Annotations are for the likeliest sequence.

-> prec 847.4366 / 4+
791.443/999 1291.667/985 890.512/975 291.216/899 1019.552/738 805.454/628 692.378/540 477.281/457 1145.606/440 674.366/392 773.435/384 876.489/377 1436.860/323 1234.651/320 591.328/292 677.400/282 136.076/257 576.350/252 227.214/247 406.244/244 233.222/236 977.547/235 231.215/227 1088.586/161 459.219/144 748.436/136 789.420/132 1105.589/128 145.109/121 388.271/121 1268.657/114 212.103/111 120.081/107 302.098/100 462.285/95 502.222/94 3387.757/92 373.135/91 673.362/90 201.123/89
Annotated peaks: 120.081 = imm. F, 136.076 = imm. Y, 145.109 = intact tag, 201.123 = internal-TV, 291.216 = y1+, 302.098 = internal-DDA, 373.135 = internal-DDAA, 406.244 = y2+, 462.285 = b3+, 477.281 = y3+, 576.350 = y4+, 591.328 = b4+, 674.366 = b5-H2O+, 677.400 = y5+, 692.378 = b5+, 748.436 = y6+, 773.435 = b6-H2O+, 791.443 = b6+, 805.454 = y7+, 876.489 = y8+, 890.512 = b7+, 977.547 = y9+, 1019.552 = b8+, 1088.586 = b9-H2O+, 1105.589 = y10+, 1145.606 = b10-H2O+, 1234.651 = b11+, 1268.657 = y11+, 1291.667 = b12+
Possible sequences:
* [iTRAQ4plex]-LGFETVVESGAGLAASLDDAAYQTAGATVADK[iTRAQ4plex]: 99%
Formula: C142[13C]6H236N36[15N]2O52
Error: +1.2 ppm
Share of listed intensity explained: 86%
Observed mass: 3385.717 Da

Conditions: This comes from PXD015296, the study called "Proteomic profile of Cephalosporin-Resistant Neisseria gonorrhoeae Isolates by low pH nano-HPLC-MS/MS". The sample material stems from Neisseria gonorrhoeae. Conditions of this sample: material: cells; medium: GC agar; time: 20 h growth; extract: whole-cell lysate, tryptic peptides; itraq channels: reference strain ATCC 49226 (114) and three cephalosporin-resistant clinical isolates (115, 116, 117). The protease used was trypsin. The instrument used was Q Exactive.